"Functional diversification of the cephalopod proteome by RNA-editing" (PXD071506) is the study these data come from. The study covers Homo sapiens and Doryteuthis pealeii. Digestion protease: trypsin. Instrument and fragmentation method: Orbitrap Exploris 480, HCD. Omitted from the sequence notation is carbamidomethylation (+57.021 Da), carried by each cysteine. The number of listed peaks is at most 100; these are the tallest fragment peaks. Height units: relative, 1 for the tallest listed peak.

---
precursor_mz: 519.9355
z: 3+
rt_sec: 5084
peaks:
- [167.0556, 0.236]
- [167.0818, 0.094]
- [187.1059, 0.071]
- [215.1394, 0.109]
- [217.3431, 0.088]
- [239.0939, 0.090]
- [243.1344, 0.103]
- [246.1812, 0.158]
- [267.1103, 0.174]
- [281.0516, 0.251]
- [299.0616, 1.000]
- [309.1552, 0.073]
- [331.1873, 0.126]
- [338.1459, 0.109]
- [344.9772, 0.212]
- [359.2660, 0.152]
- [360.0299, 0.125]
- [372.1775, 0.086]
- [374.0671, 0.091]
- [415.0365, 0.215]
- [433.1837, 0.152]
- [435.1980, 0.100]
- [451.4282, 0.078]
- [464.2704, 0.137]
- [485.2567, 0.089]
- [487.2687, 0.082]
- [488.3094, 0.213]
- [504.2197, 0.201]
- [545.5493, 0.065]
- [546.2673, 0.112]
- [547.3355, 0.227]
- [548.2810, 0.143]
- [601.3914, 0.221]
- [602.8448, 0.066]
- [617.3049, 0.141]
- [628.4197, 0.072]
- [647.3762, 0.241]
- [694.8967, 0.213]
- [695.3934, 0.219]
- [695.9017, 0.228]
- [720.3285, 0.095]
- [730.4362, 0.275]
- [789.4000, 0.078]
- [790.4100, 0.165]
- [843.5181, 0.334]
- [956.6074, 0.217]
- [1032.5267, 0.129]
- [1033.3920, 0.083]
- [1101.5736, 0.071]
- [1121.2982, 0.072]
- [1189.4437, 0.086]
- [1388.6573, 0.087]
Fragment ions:
- y2, 246.1812
- y3, 359.2660
- y4, 488.3094
- y5, 601.3914
- y6, 730.4362
- y7, 843.5181
- y8, 956.6074
- y9^2+, 547.3355
- y11^2+, 647.3762
- y12^2+, 695.9017
- y12^3+, 464.2704
- b2-H3PO4, 167.0818
- b5-H3PO4, 504.2197
- b6-H3PO4, 617.3049
- b6-H3PO4^2+, 309.1552
- int(AEH), 338.1459
- int(EIE), 372.1775
- int(PAEH), 435.1980
- int(PAEHL), 548.2810
Candidate: S[Phospho]PAEHLLEIELVK - 99%
Modifications: phosphorylation on S1; Chemical formula: C67H113N16O24P; Monoisotopic mass: 1556.7851 Da; Error: -0.3 ppm; Matched intensity: 41%; Backbone bonds with an ion: 10 of 12; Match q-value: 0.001; Precursor neutral mass: 1556.785 Da; Order taken from the database: A3-E4, V12-K13